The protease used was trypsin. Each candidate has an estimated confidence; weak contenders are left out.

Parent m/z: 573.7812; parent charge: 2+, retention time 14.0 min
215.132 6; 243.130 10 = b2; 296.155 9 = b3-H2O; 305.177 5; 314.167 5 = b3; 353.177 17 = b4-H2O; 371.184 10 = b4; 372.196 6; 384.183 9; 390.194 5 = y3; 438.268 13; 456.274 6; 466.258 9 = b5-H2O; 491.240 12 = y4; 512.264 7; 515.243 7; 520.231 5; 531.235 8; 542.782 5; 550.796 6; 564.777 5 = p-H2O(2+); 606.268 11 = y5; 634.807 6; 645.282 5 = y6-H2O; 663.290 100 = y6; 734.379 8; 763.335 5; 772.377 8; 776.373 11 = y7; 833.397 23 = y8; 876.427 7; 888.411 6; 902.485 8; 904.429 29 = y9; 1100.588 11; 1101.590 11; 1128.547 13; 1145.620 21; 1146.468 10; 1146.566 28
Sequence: ELAGIGDTKEN (confidence 0.99)
Modifications: none | Elemental formula: C47H79N13O20 | Calculated mass: 1145.5564 Da | Share of listed intensity explained: 54% | Bonds covered: 7 of 10 | Measured neutral mass: 1145.548 Da | Peptide ends: one end was not made by the enzyme | Order taken from the database: E1-L2, K9-N11